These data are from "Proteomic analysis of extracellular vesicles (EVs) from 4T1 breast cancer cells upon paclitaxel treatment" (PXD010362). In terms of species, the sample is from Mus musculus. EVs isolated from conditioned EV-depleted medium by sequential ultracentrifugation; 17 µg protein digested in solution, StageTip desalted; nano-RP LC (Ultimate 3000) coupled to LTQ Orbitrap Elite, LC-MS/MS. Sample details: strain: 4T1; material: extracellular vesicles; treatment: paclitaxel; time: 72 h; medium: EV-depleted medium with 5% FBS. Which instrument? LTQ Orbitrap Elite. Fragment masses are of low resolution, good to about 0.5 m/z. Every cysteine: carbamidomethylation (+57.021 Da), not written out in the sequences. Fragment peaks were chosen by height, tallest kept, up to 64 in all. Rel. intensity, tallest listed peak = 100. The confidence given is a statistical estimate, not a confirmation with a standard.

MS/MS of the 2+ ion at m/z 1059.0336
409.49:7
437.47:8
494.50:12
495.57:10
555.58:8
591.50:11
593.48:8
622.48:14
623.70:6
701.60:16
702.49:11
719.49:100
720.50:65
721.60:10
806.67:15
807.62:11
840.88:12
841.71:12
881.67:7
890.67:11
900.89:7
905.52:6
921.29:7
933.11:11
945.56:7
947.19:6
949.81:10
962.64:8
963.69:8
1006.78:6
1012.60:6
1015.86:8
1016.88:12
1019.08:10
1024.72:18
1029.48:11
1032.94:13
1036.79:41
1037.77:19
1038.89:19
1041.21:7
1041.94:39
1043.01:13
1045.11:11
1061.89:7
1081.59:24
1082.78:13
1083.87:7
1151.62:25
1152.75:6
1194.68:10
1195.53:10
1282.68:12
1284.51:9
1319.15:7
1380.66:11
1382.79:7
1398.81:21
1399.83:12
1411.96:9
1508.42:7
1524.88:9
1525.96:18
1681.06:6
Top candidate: [Ammonia-loss]-QLIVGVNKMDSTEPPYSQK (prob. 99%)
Calculated mass: 2116.0511 Da
Error: +0.8 ppm
Explained intensity: 41%
Bond coverage: 10 of 18
Protein match: Elongation factor 1-alpha 1 (Eef1a1, P10126)
Protein positions: 147-165
Residues the ladder does not order: Q1-L2, N7-K8, S11-E13, P15-K19
Marked peaks: {"622.48": "y5", "719.49": "y6", "1036.79": "y9", "1151.62": "y10", "1282.68": "y11", "1524.88": "y13", "1681.06": "y15", "890.67": "y16²⁺", "947.19": "y17²⁺", "437.47": "b4", "494.50": "b5", "593.48": "b6", "1081.59": "b10", "1398.81": "b13", "881.67": "y16-H2O²⁺", "409.49": "a4", "1037.77": "y9 M+1", "1082.78": "b10 M+1", "1152.75": "y10 M+1", "1399.83": "b13 M+1"}